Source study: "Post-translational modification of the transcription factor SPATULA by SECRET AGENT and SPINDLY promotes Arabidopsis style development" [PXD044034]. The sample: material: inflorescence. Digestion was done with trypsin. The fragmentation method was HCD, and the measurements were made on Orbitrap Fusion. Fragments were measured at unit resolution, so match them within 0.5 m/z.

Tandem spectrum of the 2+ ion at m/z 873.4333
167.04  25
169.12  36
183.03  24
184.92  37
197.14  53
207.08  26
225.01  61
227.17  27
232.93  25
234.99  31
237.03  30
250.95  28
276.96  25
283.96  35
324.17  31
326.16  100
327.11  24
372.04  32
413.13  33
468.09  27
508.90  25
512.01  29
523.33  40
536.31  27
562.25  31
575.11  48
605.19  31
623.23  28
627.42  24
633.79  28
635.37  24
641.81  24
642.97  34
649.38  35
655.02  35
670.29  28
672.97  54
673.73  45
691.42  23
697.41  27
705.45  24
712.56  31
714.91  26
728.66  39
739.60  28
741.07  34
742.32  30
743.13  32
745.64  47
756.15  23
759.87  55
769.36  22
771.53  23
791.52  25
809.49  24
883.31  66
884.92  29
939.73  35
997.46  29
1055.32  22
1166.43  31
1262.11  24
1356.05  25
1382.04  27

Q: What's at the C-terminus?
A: It is serine (S).

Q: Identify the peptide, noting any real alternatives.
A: {"SHFGPFPLLTSPVEMS": 0.99}

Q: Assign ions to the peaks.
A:
883.31 → b8
225.01 → b2
197.14 → a2
649.38 → y6
372.04 → b3
562.25 → y5
237.03 → y2
207.08 → b2-H2O

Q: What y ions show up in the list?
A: y2, y5 and y6.

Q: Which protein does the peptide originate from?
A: Transcription factor SPATULA (SPT, Q9FUA4), residues 321 to 336; the same sequence is also encoded elsewhere (other genes: 3).

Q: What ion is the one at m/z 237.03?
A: The ion y2 gives the peak at m/z 237.03; it corresponds to the last 2 residues (MS), charge 1+.